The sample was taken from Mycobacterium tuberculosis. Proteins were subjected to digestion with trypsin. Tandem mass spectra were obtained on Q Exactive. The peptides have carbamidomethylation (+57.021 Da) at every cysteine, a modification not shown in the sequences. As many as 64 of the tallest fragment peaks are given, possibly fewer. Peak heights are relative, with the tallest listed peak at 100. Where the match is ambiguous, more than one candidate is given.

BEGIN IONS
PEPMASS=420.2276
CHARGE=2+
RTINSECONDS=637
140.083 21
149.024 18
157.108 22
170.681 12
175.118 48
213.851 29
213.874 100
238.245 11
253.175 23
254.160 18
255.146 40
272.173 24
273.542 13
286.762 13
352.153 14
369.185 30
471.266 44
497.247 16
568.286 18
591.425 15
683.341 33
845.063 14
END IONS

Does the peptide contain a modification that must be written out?
Modifications to report: none.

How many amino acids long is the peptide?
Its length is 7 residues.

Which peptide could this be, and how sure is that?
RPDQAPR
Estimated confidence: 99%
Not ruled out: none found

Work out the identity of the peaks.
y1-18	157.108
y1	175.118
b2	254.160
y2-17	255.146
y2	272.173
b3	369.185
y4	471.266
b4	497.247
b5	568.286
y6	683.341

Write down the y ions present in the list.
y1, y2, y4 and y6.

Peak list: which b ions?
b2, b3, b4 and b5.